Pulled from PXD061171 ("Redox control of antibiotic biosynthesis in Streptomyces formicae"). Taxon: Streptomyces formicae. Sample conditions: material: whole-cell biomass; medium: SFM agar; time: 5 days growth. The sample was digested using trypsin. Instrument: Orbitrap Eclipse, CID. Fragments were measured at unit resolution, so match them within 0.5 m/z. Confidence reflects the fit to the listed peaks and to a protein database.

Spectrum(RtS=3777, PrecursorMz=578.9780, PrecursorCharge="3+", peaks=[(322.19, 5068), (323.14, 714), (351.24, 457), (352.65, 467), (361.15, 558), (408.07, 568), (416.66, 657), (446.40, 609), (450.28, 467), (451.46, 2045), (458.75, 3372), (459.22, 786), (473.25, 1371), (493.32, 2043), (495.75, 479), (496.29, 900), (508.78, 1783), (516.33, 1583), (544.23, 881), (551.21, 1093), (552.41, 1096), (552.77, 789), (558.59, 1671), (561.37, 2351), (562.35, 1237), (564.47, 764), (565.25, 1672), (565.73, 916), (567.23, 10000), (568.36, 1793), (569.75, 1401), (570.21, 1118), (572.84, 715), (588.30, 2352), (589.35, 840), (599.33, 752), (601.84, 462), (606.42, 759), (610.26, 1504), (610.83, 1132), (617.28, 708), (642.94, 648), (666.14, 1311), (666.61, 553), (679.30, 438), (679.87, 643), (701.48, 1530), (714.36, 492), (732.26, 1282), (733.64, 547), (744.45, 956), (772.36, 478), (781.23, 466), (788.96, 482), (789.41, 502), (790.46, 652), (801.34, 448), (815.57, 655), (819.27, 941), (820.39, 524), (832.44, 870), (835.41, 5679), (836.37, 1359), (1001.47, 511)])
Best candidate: (tmtpro)-ALVLNTSDTPEDR
Confidence in the match: 99%
Calculated monoisotopic mass: 1733.9120 Da
Mass error: +0.1 ppm
Cleavages seen: 7 of 12
Protein's organism: Streptomyces formicae
Fragment ions: 516.33 = y4, 617.28 = y5, 732.26 = y6, 819.27 = y7, 588.30 = b3, 701.48 = b4, 815.57 = b5, 458.75 = b6^2+, 610.26 = b9^2+, 599.33 = y5-18, 493.32 = b7-18^2+, 589.35 = b3 M+1, 820.39 = y7 M+1